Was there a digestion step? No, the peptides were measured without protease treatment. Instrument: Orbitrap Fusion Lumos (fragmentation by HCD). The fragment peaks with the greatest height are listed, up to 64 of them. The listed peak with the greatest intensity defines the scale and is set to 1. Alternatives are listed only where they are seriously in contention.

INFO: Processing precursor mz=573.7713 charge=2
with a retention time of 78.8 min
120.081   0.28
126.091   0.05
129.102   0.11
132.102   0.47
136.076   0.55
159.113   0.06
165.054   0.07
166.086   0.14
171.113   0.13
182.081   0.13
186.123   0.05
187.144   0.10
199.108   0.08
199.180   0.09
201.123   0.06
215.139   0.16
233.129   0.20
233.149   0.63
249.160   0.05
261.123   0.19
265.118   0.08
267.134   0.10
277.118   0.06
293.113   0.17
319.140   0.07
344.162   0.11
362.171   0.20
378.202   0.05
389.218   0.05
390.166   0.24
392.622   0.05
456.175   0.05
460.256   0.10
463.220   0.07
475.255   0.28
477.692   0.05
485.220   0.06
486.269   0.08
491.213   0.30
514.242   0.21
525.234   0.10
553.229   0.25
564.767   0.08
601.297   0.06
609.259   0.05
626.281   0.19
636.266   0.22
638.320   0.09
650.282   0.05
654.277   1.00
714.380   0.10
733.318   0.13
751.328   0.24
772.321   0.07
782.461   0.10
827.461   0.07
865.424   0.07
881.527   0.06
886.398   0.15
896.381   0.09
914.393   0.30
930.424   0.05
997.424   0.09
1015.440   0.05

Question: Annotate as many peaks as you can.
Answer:
ion	m/z
y1	132.102
y2	233.149
b2	199.108
b3	362.171
b4	491.213
b5	654.277
b6	751.328
b7	914.393
b8	1015.440
y2-H2O	215.139
y3-H2O	378.202
y4-H2O	475.255
y5-H2O	638.320
y7-H2O	930.424
b3-H2O	344.162
b5-H2O	636.266
b6-H2O	733.318
b7-H2O	896.381
b8-H2O	997.424
a2	171.113
a4	463.220
a5	626.281
a7	886.398
precursor-H2O++	564.767
int PY-CO	233.129
int PY	261.123
int YT	265.118
int YE	293.113
int PYE	390.166
int YEY	456.175
int YPYT	525.234
int PYEY	553.229
int PYEYP	650.282
Imm-Y	136.076

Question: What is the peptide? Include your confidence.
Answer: {"TPYEYPYTL": "95%"}

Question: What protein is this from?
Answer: KH domain-containing RNA-binding protein QKI (QKI, Q96PU8), residues 286 to 294.

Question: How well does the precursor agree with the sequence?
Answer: The error is 0.0 ppm, given a calculated m/z of 573.7713.

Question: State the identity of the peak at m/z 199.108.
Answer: It is b2 at m/z 199.108: the first 2 residues (TP), charge 1+.